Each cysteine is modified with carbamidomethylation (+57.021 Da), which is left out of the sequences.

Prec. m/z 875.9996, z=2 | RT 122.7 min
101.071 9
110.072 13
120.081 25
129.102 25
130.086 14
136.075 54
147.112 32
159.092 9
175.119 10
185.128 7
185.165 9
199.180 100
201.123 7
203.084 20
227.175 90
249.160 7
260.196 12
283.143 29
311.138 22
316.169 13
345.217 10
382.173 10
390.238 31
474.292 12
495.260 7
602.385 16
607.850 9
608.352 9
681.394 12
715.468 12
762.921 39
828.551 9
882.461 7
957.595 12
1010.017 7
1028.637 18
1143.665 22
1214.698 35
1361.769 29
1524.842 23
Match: IIYFADAELLKDVLK (confidence 0.99)
PTMs: none | Theoretical neutral mass: 1749.9917 Da | Matched intensity: 85% | Order not shown by the fragments: D12-V13
Annotated peaks: 147.112 -> y(1) | 260.196 -> y(2) | 474.292 -> y(4) | 602.385 -> y(5) | 715.468 -> y(6) | 828.551 -> y(7) | 957.595 -> y(8) | 1028.637 -> y(9) | 1143.665 -> y(10) | 1214.698 -> y(11) | 607.850 -> y(11)++ | 1361.769 -> y(12) | 681.394 -> y(12)++ | 1524.842 -> y(13) | 762.921 -> y(13)++ | 227.175 -> b(2) | 390.238 -> b(3) | 608.352 -> b(5) | 129.102 -> y(1)-H2O | 130.086 -> y(1)-NH3 | 199.180 -> a(2) | 283.143 -> internal-YF-CO | 311.138 -> internal-YF | 382.173 -> internal-YFA | 495.260 -> internal-IYFA | 120.081 -> immonium F | 136.075 -> immonium Y

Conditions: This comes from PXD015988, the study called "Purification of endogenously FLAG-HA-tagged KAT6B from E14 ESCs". The sample was obtained from Mus musculus. Digested with trypsin. Note that the data were acquired on Orbitrap Fusion Lumos with HCD fragmentation.